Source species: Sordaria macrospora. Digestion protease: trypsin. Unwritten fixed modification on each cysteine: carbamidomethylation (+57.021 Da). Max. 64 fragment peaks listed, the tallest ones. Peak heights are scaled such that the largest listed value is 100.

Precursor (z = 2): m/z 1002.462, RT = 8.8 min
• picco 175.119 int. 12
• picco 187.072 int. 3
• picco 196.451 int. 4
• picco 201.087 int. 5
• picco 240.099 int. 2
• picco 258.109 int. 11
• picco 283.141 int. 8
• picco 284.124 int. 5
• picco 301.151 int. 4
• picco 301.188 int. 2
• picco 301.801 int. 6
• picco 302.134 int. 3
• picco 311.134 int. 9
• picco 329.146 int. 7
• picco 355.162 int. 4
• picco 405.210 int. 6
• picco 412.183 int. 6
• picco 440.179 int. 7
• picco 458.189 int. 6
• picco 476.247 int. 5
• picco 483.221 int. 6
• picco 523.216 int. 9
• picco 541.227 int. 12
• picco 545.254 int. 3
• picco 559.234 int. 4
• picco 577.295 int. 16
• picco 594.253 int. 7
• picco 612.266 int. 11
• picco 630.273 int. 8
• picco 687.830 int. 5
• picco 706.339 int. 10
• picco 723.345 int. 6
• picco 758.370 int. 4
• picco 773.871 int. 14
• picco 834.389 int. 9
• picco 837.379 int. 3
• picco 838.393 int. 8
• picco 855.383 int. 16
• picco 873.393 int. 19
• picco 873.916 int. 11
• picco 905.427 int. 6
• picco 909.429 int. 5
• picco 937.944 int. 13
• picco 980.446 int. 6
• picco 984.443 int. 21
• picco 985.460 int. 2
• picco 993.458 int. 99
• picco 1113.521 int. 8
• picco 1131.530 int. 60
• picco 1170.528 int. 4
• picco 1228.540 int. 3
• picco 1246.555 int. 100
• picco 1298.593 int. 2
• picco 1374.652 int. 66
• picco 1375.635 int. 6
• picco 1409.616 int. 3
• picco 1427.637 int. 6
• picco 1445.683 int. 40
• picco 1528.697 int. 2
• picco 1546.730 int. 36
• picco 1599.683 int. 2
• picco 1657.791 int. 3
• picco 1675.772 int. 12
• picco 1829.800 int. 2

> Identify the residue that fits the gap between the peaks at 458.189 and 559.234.
The residue matching the gap of 101.045 is threonine (T), residue mass 101.048.

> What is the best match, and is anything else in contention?
EGAAETAKDEPAQETATER
Match confidence: almost certain, 99%

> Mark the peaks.
  175.119 y(1)
  187.072 b(2)
  201.087 AE internal
  240.099 b(3)-H2O
  258.109 b(3)
  284.124 AET-H2O internal
  301.151 a(4)
  301.188 TAK internal
  302.134 AET internal
  311.134 b(4)-H2O
  329.146 b(4)
  405.210 y(3)
  440.179 b(5)-H2O
  458.189 b(5)
  476.247 y(4)
  541.227 b(6)-H2O
  559.234 b(6)
  577.295 y(5)
  612.266 b(7)-H2O
  630.273 b(7)
  687.830 y(12)++
  706.339 y(6)
  723.345 y(13)++
  758.370 b(8)
  773.871 y(14)++
  834.389 y(7)
  838.393 y(15)++
  855.383 b(9)-H2O
  873.393 b(9)
  873.916 y(16)++
  905.427 y(8)
  909.429 y(17)++
  937.944 y(18)++
  985.460 y(9)-NH3
  993.458 precursor-H2O++
  1113.521 y(10)-H2O
  1131.530 y(10)
  1170.528 b(12)
  1228.540 y(11)-H2O
  1246.555 y(11)
  1298.593 b(13)
  1374.652 y(12)
  1409.616 b(14)-H2O
  1427.637 b(14)
  1445.683 y(13)
  1546.730 y(14)
  1675.772 y(15)
  1829.800 b(18)

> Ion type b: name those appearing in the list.
b2, b3, b4, b5, b6, b7, b8, b9, b12, b13, b14 and b18.

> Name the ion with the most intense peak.
m/z 1246.555: y(11), the last 11 residues (DEPAQETATER), charge 1+.

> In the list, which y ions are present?
y1, y3, y4, y5, y6, y7, y8, y10, y11, y12, y13, y14, y15, y16, y17 and y18.

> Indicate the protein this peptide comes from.
Uncharacterized protein (SMACR_03978, A0A8S9A0S3), residues 743 to 761.